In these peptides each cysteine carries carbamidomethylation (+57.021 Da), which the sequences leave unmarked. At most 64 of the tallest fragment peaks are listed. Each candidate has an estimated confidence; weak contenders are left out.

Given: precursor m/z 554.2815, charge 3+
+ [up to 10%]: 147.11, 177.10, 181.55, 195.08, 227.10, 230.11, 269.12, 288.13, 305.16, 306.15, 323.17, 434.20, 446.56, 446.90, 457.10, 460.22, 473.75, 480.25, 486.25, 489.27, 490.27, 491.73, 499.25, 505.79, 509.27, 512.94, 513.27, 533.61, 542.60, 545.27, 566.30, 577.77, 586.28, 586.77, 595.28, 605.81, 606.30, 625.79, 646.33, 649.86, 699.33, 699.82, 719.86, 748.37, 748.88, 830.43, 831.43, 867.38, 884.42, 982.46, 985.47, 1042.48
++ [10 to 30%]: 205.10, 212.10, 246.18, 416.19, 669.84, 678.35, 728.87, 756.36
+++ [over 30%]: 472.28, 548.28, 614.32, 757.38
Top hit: FGTQPNSVSRDPEVK
Chance of being right: 0.99
Modified residues: none
Elemental formula: C71H113N21O25
Calculated mass: 1659.8216 Da
Error: +0.6 ppm
Intensity explained: 71%
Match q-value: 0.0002
From protein: FYN-binding protein 1 (Fyb1, O35601)
Position in protein: 92-106
Organism: Mus musculus
Residues the ladder does not order: P5-V8, S9-D11, P12-E13
Matched peaks:
ion	m/z
y(1)	147.11
a(2)	177.10
b(2)	205.10
internal PN	212.10
internal PE	227.10
internal TQ	230.11
y(2)	246.18
b(3)-H2O	288.13
b(3)	306.15
b(4)-H2O	416.19
b(4)	434.20
y(4)	472.28
prec-H2O+++	548.28
b(11)-H2O++	586.28
b(11)-NH3++	586.77
b(11)++	595.28
y(11)-NH3++	605.81
y(11)++	614.32
y(12)-NH3++	669.84
y(12)++	678.35
b(13)-H2O++	699.33
y(13)-H2O++	719.86
y(13)++	728.87
y(14)-H2O++	748.37
y(14)-NH3++	748.88
y(14)++	757.38
y(7)	830.43
y(7) iso1	831.43

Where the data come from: The specimen is from Mus musculus. Experimental condition: strain: immortalized bone-marrow-derived macrophages (iBMDM); material: cells; genotype: AOAH knockout; treatment: Pam3CSK4 priming then transfected Kdo2-lipid A (double stimulation); time: 6 h priming then 24 h transfection. The digestion used trypsin. Spectra from LTQ Orbitrap Elite, fragmentation method HCD.